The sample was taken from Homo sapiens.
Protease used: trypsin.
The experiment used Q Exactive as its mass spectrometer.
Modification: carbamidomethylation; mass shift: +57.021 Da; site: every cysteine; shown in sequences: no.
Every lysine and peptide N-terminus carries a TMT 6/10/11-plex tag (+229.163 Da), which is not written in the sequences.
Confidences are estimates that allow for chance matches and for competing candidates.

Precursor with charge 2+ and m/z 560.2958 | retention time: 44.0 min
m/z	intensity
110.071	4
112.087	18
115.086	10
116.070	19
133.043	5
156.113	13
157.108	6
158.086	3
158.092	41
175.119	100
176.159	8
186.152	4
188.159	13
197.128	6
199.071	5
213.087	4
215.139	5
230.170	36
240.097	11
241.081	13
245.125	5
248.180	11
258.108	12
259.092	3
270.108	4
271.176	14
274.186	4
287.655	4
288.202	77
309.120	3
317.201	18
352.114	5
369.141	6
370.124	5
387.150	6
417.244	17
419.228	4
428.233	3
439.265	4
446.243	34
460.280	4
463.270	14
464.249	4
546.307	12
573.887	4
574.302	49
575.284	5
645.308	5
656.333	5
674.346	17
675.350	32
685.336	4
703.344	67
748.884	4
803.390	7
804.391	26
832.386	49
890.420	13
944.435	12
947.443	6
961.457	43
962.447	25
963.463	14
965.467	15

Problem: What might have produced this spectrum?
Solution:
1. SEQEELR, probability 0.99

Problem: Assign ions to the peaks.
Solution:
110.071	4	none
112.087	18	Imm-R-NH3
115.086	10	none
116.070	19	none
133.043	5	none
156.113	13	none
157.108	6	y_1-H2O
158.086	3	none
158.092	41	y_1-NH3
175.119	100	y_1
176.159	8	none
186.152	4	none
188.159	13	none
197.128	6	none
199.071	5	none
213.087	4	none
215.139	5	none
230.170	36	cleaved tag
240.097	11	int EQ-H2O
241.081	13	int EE-H2O
245.125	5	none
248.180	11	none
258.108	12	int EQ
259.092	3	int EE
270.108	4	none
271.176	14	y_2-NH3
274.186	4	none
287.655	4	none
288.202	77	y_2
309.120	3	none
317.201	18	b_1
352.114	5	none
369.141	6	int EQE-H2O
370.124	5	none
387.150	6	int EQE
417.244	17	y_3
419.228	4	none
428.233	3	b_2-H2O
439.265	4	none
446.243	34	b_2
460.280	4	none
463.270	14	none
464.249	4	none
546.307	12	a_3
573.887	4	none
574.302	49	b_3
575.284	5	none
645.308	5	none
656.333	5	y_5-H2O
674.346	17	y_5
675.350	32	a_4
685.336	4	b_4-H2O
703.344	67	b_4
748.884	4	none
803.390	7	y_6
804.391	26	a_5
832.386	49	b_5
890.420	13	none
944.435	12	none
947.443	6	none
961.457	43	none
962.447	25	none
963.463	14	none
965.467	15	none

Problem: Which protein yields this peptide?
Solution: Protein KRI1 homolog (KRI1, Q8N9T8), residues 562 to 568.

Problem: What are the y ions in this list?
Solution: y1, y2, y3, y5 and y6.